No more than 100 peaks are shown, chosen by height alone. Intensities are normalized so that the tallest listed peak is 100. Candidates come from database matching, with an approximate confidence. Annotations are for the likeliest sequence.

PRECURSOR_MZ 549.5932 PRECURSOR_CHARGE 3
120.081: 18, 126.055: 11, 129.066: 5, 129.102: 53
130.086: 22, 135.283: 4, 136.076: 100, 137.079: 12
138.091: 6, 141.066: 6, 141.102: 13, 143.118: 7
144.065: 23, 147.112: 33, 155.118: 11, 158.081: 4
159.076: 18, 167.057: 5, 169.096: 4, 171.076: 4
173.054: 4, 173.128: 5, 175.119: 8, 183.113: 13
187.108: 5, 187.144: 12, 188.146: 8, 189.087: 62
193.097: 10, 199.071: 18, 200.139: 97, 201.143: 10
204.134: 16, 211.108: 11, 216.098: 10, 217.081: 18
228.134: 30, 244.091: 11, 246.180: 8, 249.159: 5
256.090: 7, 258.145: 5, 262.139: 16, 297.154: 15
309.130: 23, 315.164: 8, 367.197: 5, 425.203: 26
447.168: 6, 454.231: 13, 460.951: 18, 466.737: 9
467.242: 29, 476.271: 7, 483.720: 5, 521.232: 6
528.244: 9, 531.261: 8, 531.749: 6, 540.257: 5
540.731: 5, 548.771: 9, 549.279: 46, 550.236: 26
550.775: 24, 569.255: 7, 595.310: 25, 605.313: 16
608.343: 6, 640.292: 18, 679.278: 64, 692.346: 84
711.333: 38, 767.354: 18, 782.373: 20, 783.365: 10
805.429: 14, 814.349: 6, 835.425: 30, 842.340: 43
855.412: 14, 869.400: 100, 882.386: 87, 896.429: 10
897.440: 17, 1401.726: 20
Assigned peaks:
| m/z | ion |
|---|---|
| 147.112 | y1 |
| 246.180 | y2 |
| 476.271 | y4 |
| 605.313 | y5 |
| 692.346 | y6 |
| 805.429 | y7 |
| 309.130 | b2 |
| 679.278 | b6 |
| 842.340 | b7 |
| 129.102 | y1-H2O |
| 130.086 | y1-NH3 |
| 814.349 | a7 |
| 447.168 | int. SEET |
| 136.076 | Y immonium |
| 137.079 | Y immonium+i |
Top candidate: NH(cam)PSGEYLSEETVK - 30% or (cam)-NHPSGEYLSEETVK - 20% or (cam)-NHPSGEYISEETVK - 20% or something else - 30%

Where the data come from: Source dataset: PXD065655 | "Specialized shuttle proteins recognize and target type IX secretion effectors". The sample under study is from Flavobacterium johnsoniae. Experimental condition: strain: CJ1827 (streptomycin-resistant derivative of ATCC 17061); material: cell lysate; medium: Casitone Yeast Extract (CYE); extract: anti-GFP co-immunoprecipitation after DSSO cross-linking. Protease for the digest: trypsin. MS/MS acquired on Q Exactive Plus. Where isotope peaks gave a fragment's charge, it was converted to its singly charged m/z.